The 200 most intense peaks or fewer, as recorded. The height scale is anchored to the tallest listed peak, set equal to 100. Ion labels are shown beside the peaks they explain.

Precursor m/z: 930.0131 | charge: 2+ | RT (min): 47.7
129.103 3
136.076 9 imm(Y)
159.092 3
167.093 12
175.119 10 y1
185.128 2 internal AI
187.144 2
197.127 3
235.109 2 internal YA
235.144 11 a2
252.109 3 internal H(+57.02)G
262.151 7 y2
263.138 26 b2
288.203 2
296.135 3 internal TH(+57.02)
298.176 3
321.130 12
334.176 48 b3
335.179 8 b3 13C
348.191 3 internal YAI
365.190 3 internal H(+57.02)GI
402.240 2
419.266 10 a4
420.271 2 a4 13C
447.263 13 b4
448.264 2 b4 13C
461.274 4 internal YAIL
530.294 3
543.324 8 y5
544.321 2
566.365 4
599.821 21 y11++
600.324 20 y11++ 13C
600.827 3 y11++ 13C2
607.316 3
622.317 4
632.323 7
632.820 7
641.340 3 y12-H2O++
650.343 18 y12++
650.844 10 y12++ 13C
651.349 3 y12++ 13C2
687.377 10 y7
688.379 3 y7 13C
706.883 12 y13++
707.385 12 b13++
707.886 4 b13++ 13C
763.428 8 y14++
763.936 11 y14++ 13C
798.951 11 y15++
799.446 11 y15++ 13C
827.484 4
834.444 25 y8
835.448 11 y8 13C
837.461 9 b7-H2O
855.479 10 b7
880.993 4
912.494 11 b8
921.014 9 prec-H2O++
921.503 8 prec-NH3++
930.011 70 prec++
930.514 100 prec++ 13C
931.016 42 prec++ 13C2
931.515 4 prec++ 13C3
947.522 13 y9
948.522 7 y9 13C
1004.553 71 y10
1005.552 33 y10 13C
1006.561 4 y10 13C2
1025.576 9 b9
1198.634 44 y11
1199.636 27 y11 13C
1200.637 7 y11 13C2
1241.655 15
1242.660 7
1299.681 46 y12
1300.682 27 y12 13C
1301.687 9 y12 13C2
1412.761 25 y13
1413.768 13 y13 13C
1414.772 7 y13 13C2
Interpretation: VYAILTH(+57.02)GIFSGPAISR (prob. 90%)
Modified residues: carbamidomethylation on H7 | Calculated mass: 1858.0101 Da | Intensity explained: 91% | Backbone bonds with an ion: 13 of 16 | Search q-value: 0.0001

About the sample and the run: Source organism: Homo sapiens. Experimental condition: strain: HEK293T; material: cells; treatment: paclitaxel (mitotic arrest); time: mitosis; medium: DMEM with 10% fetal bovine serum; extract: anti-FLAG immunoprecipitation, in-gel digest. Enzyme: trypsin. For these measurements the instrument was Q Exactive HF and fragmentation was done by HCD.